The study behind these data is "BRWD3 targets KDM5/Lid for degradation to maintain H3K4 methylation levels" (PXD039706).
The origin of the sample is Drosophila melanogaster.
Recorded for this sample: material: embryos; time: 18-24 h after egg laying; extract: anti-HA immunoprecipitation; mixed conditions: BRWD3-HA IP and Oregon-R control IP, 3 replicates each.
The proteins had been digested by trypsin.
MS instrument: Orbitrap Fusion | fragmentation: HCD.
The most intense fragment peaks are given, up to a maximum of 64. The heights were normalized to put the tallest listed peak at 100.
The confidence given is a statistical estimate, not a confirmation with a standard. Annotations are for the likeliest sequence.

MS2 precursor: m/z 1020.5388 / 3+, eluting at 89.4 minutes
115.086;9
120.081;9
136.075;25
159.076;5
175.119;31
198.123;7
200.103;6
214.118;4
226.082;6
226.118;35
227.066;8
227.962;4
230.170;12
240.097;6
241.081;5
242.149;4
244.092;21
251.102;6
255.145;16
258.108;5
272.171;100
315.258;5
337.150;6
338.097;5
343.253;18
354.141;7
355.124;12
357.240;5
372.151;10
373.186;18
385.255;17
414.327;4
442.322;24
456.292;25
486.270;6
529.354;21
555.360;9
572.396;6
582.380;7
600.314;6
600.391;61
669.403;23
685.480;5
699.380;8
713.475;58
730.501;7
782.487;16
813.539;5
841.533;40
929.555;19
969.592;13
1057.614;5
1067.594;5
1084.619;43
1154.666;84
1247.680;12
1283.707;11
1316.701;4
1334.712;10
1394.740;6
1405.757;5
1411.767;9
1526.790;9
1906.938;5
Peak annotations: 175.119 y1+ +R; 272.171 y2+ +P; 385.255 y3+ +I; 456.292 y4+ +A; 555.360 y5+ +V; 669.403 y6+ +N; 782.487 y7+ +L; 929.555 y8+ +F; 1057.614 y9+ +Q; 1154.666 y10+ +P; 1283.707 y11+ +E; 1411.767 y12+ +Q; 1526.790 y13+ +D; 343.253 b1+ +[TMT6plex]-L; 442.322 b2+ +V; 529.354 b3+ +S; 600.391 b4+ +A; 713.475 b5+ +L; 841.533 b6+ +Q; 969.592 b7+ +Q; 1084.619 b8+ +D; 1247.680 b9+ +Y; 1334.712 b10+ +S; 1405.757 b11+ +A; 255.145 y2-NH3+; 1394.740 y12-NH3+; 582.380 b4-H2O+; 1067.594 b8-NH3+; 1316.701 b10-H2O+; 315.258 a1+; 414.327 a2+; 572.396 a4+; 685.480 a5+; 813.539 a6+; 159.076 int(SA); 198.123 int(PQ-CO); 200.103 int(AQ); 214.118 int(NV); 226.118 int(PQ); 240.097 int(QE-H2O); 242.149 int(LQ); 244.092 int(QD); 251.102 int(YS); 258.108 int(QE); 372.151 int(QQD); 373.186 int(PQF); 486.270 int(PQFL); 600.314 int(PQFLN); 699.380 int(PQFLNV); 120.081 imm(F); 136.075 imm(Y); 230.170 tag ion
Sequence: [TMT6plex]-LVSALQQDYSAQDQEPQFLNVAIPR 99%
Precursor mass error: +0.6 ppm; Bond coverage: 24 of 24; From protein: Inactive selenide, water dikinase-like protein (Sps1, O18373); Organism: Drosophila melanogaster; Precursor neutral mass: 3058.595 Da; Residues whose order the peaks leave open: none